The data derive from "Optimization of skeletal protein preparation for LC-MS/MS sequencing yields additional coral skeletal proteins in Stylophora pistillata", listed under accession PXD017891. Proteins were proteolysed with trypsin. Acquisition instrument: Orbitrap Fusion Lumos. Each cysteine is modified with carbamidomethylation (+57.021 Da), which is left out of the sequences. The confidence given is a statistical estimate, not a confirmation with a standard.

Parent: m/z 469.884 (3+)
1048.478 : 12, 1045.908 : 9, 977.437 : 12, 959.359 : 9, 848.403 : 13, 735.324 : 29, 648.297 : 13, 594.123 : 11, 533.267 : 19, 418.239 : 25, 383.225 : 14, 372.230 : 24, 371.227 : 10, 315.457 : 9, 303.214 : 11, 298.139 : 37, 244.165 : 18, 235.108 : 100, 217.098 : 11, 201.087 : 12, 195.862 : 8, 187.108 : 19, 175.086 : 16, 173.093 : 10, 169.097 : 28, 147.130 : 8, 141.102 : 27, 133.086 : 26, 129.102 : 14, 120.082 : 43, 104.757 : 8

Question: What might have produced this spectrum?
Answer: DFPAEISDDDRK (firm)

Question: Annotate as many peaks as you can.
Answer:
* 120.082 = imm(F)
* 129.102 = y1-18
* 141.102 = internal-PA-28
* 169.097 = internal-PA
* 173.093 = internal-AE-28
* 201.087 = internal-AE
* 235.108 = a2
* 298.139 = internal-PAE
* 303.214 = y2
* 418.239 = y3
* 533.267 = y4
* 648.297 = y5
* 735.324 = y6
* 848.403 = y7
* 977.437 = y8
* 1048.478 = y9

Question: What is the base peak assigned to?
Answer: The identity of the m/z 235.108 peak is a2: the first 2 residues (DF), charge 1+, minus CO.

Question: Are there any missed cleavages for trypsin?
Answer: 1 skipped, after R11.

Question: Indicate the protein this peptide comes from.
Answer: Uncharacterized protein (AWC38_SpisGene4534, A0A2B4SQ90), residues 228 to 239.

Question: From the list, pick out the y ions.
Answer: y2, y3, y4, y5, y6, y7, y8 and y9.